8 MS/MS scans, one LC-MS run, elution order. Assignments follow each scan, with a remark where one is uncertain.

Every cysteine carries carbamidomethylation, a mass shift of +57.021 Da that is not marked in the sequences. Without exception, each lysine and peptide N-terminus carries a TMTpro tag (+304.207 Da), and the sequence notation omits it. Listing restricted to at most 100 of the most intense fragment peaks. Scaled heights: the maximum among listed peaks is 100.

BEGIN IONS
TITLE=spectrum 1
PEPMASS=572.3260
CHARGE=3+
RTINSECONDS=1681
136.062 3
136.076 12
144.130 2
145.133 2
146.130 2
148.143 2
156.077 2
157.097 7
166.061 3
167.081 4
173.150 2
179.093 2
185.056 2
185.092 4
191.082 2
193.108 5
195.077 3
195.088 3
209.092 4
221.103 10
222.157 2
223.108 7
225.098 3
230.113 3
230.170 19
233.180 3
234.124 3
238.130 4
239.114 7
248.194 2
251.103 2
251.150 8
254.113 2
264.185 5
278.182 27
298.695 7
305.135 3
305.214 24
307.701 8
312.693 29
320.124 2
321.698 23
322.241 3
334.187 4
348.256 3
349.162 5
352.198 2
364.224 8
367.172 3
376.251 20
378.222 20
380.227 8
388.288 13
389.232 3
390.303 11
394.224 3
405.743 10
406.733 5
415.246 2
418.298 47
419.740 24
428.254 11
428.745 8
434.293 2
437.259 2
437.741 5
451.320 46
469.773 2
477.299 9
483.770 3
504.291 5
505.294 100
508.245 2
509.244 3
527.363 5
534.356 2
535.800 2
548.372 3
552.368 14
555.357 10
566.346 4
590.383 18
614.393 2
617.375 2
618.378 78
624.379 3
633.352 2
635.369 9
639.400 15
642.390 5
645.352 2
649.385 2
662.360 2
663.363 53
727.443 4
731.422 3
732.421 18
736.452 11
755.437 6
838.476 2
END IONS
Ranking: {"LHSYSSPSTK": "99%"}
Precursor mass error: +0.9 ppm | From protein: RNA-binding protein 15 (Rbm15, Q0VBL3)
Annotated peaks: y1 451.320, y2 552.368, y3 639.400, y4 736.452, b1 418.298, b2 555.357, b2^2+ 278.182, b3 642.390, b3^2+ 321.698, y1-17 434.293, y2-18 534.356, b3-18 624.379, b3-18^2+ 312.693, b4-18^2+ 394.224, b5-18^2+ 437.741, a1 390.303, a2 527.363, a3 614.393, imm(Y) 136.076, tag ion 305.214

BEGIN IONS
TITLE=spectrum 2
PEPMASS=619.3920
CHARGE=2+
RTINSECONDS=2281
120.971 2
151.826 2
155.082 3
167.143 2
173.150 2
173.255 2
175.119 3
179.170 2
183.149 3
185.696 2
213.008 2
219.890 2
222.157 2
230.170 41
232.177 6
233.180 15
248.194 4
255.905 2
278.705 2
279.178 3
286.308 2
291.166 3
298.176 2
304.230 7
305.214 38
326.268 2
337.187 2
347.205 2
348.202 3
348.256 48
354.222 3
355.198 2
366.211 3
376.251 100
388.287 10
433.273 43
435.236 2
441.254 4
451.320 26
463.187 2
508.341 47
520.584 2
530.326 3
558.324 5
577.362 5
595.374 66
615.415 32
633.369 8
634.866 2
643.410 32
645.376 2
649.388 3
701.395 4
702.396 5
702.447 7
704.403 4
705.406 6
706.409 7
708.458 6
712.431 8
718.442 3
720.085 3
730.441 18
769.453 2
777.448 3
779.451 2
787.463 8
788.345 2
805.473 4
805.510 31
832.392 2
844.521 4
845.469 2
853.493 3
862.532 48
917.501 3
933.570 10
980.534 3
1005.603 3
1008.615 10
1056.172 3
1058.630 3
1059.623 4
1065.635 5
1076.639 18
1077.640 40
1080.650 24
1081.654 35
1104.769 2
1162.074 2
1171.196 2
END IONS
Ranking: {"AGPLSGK": "35%"}
Annotated peaks: y1 451.320, y2 508.341, y3 595.374, y4 708.458, y5 805.510, y6 862.532, b1 376.251, b2 433.273, b3 530.326, b4 643.410, b5 730.441, b6 787.463, y3-18 577.362, y6-18 844.521, b5-18 712.431, b6-18 769.453, a1 348.256, a4 615.415, a5 702.447, int. GP 155.082, int. PLS 298.176, int. GPLS 355.198, tag ion 305.214

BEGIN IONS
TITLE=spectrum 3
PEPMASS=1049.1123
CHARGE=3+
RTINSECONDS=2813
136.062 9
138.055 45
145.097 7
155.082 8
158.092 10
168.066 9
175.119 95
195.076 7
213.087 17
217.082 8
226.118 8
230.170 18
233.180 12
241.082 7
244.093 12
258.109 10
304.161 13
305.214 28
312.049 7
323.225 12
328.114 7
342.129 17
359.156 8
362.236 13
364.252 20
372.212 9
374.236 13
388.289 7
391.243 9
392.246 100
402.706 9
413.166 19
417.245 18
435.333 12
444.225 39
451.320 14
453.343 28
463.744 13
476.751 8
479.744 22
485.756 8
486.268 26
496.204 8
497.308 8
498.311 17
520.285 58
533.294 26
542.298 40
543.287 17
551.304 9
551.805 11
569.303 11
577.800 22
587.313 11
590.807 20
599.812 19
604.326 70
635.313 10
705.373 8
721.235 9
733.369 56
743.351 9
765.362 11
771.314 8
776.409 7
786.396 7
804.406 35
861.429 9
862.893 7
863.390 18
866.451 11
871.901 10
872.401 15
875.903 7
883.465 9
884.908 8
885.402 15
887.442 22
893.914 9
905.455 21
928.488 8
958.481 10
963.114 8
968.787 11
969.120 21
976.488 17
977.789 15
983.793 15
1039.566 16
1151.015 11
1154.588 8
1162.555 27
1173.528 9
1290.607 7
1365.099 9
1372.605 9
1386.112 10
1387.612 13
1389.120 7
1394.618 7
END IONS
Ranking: none found

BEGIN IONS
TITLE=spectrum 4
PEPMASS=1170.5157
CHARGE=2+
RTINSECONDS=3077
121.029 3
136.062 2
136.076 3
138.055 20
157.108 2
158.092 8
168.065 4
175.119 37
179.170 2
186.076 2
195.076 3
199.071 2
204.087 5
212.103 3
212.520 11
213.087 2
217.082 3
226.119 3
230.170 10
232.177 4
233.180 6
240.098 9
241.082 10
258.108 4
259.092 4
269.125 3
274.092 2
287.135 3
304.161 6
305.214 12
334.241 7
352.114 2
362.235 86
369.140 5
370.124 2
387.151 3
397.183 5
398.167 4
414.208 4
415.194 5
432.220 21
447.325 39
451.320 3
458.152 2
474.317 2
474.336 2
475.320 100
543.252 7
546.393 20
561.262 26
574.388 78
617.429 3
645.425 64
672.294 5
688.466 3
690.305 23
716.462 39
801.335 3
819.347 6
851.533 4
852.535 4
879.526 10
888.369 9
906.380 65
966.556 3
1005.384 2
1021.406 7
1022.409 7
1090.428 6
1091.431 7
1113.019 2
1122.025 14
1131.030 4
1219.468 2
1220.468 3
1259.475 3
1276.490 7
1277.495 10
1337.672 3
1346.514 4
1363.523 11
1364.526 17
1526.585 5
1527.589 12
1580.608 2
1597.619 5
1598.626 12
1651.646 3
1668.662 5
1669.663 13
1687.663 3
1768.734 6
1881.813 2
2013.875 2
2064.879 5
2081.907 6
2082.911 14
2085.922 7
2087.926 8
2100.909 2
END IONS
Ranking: {"GLVAAYSGES[+79.9663]DSEEEQER": "98%"}
Precursor mass error: +1.8 ppm | From protein: RNA-binding protein 10 (Rbm10, Q99KG3)
Annotated peaks: y1 175.119, y2 304.161, y3 432.220, y4 561.262, y5 690.305, y6 819.347, y7 906.380, y8 1021.406, b1 362.235, b2 475.320, b3 574.388, b4 645.425, b5 716.462, b6 879.526, b7 966.556, y1-18 157.108, y1-17 158.092, y2-17 287.135, y3-18 414.208, y3-17 415.194, y4-18 543.252, y5-18 672.294, y6-18 801.335, y7-18 888.369, y9-98 1090.428, y10-98 1219.468, y11-98 1276.490, y12-98 1363.523, y13-98 1526.585, y14-98 1597.619, y15-98 1668.662, a1 334.241, a2 447.325, a3 546.393, a4 617.429, a5 688.466, a6 851.533, int. SE-18 199.071, int. SE 217.082, int. EQ-18 240.098, int. EE-18 241.082, int. EQ 258.108, int. EE 259.092, int. EEQ-18 369.140, int. EEQ 387.151, imm(Y) 136.076, tag ion 305.214, a6 isotope 852.535, y8 isotope 1022.409, y9-98 isotope 1091.431, y10-98 isotope 1220.468, y11-98 isotope 1277.495, y12-98 isotope 1364.526

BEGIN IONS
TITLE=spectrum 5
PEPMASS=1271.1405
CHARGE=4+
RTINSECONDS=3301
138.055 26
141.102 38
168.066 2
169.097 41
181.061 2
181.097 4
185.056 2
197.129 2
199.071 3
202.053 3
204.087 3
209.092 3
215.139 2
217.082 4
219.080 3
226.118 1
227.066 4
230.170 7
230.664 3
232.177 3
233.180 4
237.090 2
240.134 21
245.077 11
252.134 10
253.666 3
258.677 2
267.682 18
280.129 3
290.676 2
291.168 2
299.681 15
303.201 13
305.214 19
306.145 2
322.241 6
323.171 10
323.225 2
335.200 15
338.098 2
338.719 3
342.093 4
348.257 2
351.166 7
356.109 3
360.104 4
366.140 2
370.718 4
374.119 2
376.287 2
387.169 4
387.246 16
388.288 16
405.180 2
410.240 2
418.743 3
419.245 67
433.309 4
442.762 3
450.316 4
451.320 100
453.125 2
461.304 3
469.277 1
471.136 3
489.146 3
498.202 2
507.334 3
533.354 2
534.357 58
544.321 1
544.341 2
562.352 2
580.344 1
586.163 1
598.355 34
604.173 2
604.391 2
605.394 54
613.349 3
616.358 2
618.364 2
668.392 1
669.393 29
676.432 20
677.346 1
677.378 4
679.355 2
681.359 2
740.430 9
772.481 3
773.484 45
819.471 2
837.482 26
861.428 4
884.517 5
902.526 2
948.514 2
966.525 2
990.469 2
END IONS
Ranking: unidentified

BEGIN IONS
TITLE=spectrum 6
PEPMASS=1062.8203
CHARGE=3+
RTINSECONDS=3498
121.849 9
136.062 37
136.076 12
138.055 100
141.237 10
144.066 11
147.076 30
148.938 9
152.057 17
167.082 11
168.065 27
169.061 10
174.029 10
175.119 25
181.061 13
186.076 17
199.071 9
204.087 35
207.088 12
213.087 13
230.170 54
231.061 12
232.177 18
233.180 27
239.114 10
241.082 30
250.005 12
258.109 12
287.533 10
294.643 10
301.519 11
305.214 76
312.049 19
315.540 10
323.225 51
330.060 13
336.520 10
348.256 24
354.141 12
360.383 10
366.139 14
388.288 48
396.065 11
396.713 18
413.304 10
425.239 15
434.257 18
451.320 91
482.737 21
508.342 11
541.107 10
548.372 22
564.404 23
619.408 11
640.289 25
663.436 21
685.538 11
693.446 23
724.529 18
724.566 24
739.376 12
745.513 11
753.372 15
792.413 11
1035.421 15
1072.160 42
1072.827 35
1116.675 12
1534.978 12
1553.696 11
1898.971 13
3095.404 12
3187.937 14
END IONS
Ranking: no confident match

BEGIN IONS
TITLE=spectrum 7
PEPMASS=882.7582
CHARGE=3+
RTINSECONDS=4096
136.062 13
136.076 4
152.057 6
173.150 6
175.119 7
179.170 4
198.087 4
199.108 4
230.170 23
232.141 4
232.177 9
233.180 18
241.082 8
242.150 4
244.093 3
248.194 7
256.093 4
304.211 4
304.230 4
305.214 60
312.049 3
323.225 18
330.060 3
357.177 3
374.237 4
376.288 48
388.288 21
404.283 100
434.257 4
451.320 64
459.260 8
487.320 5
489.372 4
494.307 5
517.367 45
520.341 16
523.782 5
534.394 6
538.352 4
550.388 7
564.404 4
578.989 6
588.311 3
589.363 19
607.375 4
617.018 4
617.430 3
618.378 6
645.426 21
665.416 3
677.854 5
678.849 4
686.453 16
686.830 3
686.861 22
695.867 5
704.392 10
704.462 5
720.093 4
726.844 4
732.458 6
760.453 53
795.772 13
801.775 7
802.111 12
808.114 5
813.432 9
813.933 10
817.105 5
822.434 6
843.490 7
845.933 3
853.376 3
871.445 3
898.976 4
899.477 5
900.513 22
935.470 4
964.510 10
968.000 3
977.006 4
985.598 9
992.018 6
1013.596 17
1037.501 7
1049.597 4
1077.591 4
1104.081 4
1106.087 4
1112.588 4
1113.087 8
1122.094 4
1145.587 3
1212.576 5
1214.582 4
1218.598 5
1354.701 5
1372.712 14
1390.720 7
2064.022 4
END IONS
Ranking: none found

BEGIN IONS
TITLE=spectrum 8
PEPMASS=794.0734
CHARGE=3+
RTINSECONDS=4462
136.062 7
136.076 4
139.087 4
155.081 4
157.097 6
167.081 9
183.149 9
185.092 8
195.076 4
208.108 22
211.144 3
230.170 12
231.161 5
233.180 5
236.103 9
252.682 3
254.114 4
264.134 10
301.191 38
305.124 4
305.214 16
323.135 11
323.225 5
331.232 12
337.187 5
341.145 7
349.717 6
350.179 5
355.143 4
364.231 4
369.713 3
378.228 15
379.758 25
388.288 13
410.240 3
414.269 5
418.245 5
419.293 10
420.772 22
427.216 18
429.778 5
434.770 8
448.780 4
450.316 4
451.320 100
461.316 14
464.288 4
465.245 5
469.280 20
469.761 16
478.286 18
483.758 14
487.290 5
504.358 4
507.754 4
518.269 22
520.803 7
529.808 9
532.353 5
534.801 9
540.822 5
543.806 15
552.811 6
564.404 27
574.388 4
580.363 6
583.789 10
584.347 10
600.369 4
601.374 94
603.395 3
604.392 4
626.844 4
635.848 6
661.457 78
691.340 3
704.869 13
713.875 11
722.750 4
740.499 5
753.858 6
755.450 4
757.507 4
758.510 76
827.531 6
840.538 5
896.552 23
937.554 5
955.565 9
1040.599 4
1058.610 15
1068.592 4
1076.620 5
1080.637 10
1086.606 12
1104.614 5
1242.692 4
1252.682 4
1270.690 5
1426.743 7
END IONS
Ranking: {"RAS[+79.9663]PGLSMPSSS[+79.9663]PPIK": "95%"}
Precursor mass error: +2.7 ppm | From protein: Krueppel-like factor 3 (Klf3, Q60980)
Annotated peaks: y1 451.320, y2 564.404, y3 661.457, y3^2+ 331.232, y4 758.510, y4^2+ 379.758, b1 461.316, b1^2+ 231.161, b2 532.353, b3^2+ 350.179, b5^2+ 427.216, b6^2+ 483.758, y4-18 740.499, y5-98 827.531, y5-98^2+ 414.269, b3-98 601.374, b3-98^2+ 301.191, b4-98^2+ 349.717, b5-98 755.450, b5-98^2+ 378.228, b6-98^2+ 434.770, b7-98 955.565, b7-98^2+ 478.286, b7-18^2+ 518.269, b8-98 1086.606, b8-98^2+ 543.806, b8-18^2+ 583.789, b10-98 1270.690, b10-98^2+ 635.848, a2 504.358, int. PG 155.081, int. PS-28 157.097, int. PS-18 167.081, int. PI-28 183.149, int. PS 185.092, int. PI 211.144, tag ion 305.214

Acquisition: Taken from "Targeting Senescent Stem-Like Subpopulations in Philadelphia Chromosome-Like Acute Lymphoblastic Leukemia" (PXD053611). Source organism: Mus musculus. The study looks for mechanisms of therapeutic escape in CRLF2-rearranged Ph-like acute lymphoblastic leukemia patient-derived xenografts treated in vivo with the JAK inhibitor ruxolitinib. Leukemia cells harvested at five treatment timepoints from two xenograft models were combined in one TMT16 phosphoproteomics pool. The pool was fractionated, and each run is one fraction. Sample conditions: run type: fraction series; material: leukemia cells from xenograft; health: CRLF2-rearranged Ph-like B-cell acute lymphoblastic leukemia; treatment: ruxolitinib in vivo; extract: TiO2 phosphopeptide enrichment; mixed channels: ruxolitinib 0, 3, 7, 28, 56 days in two xenograft models; fraction: 2. Proteolysis was carried out with trypsin. Instrument = Q Exactive HF; fragmentation = HCD.